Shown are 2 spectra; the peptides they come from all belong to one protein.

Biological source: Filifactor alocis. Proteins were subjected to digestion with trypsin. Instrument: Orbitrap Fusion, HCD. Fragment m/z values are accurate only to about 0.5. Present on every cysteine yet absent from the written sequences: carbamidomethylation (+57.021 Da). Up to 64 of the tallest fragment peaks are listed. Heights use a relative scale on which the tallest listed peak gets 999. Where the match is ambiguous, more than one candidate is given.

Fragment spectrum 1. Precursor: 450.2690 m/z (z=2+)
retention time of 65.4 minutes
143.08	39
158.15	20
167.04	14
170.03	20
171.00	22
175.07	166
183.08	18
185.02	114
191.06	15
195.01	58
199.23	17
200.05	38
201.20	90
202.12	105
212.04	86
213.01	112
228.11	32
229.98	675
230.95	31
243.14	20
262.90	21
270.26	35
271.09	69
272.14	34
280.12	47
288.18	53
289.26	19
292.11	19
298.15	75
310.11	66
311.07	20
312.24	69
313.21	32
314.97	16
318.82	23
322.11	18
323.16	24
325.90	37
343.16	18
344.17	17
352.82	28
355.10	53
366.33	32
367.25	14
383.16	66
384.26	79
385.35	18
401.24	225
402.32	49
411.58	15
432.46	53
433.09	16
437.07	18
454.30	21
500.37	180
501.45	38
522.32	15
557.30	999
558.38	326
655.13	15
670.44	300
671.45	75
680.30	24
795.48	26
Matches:
1. DNIGVLLR, probability 0.99
Fragment assignments:
158.15 y1-NH3
175.07 y1
202.12 a2
212.04 b2-H2O
213.01 b2-NH3
229.98 b2
271.09 y2-NH3
288.18 y2
384.26 y3-NH3
385.35 y3-NH3 M+1
401.24 y3
402.32 y3 M+1
500.37 y4
501.45 y4 M+1
557.30 y5
558.38 y5 M+1
670.44 y6
671.45 y6 M+1

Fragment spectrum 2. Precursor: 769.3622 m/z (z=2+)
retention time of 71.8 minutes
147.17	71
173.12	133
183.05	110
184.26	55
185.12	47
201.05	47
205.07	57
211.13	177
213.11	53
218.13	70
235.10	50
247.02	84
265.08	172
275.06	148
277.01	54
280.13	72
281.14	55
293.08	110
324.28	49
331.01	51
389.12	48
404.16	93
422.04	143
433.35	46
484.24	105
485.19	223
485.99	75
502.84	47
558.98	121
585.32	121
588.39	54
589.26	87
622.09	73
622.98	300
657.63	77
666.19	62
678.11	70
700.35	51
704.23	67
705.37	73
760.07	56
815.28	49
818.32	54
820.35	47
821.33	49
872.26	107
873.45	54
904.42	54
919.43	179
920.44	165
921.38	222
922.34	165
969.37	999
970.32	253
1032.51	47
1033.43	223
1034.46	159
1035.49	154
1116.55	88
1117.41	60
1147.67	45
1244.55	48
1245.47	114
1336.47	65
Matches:
1. EYEFPGDDTPIVR, probability 0.99
Fragment assignments:
265.08 a2
275.06 b2-H2O
293.08 b2
404.16 b3-H2O
422.04 b3
484.24 y4
485.19 y9 2+
558.98 y10 2+
585.32 y5
622.98 y11 2+
666.19 b5
700.35 y6
815.28 y7
820.35 b7-H2O
872.26 y8
873.45 y8 M+1
969.37 y9
970.32 y9 M+1
1116.55 y10
1117.41 y10 M+1
1245.47 y11

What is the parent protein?
Elongation factor Tu (tuf, E8RK92).

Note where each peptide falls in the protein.
EYEFPGDDTPIVR (161-173), DNIGVLLR (276-283).

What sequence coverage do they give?
21 of 397 amino acid residues (5%).